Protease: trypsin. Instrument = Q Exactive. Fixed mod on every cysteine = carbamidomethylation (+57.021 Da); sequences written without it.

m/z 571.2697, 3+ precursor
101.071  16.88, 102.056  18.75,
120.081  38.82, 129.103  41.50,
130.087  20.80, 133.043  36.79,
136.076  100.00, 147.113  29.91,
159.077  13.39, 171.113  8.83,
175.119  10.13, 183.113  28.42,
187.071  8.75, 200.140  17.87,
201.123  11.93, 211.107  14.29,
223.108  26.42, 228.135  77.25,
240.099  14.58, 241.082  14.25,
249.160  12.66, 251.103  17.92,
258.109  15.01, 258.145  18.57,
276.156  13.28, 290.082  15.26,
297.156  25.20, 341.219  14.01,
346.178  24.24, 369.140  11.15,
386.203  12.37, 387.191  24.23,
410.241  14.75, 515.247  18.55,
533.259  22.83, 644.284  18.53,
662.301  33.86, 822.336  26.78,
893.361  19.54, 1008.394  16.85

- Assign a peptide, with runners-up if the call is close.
  1. LNLSYIDACEEQEK - very high, 99%

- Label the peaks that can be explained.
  {"imm(Q)": 101.07, "imm(E)": 102.06, "y1-H2O": 129.10, "y1-NH3": 130.09, "imm(C(cam))": 133.04, "imm(Y)": 136.08, "y1": 147.11, "int(DA-CO)": 159.08, "int(LS-H2O)": 183.11, "int(DA)": 187.07, "a2": 200.14, "int(LS)": 201.12, "b2-NH3": 211.11, "int(SY-CO)": 223.11, "b2": 228.14, "int(EQ-H2O)": 240.10, "int(SY)": 251.10, "int(EQ)": 258.11, "y2-H2O": 258.15, "y2": 276.16, "int(CE)": 290.08, "b3": 341.22, "y3-H2O": 386.20, "y3-NH3": 387.19, "b4-H2O": 410.24, "y4-H2O": 515.25, "y4": 533.26, "y5-H2O": 644.28, "y5": 662.30, "y6": 822.34, "y7": 893.36, "y8": 1008.39}

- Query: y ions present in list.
  y1, y2, y4, y5, y6, y7 and y8.

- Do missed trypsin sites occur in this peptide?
  No missed sites.

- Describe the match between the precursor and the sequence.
  Since the calculated m/z is 571.2663, the error works out to +6.0 ppm.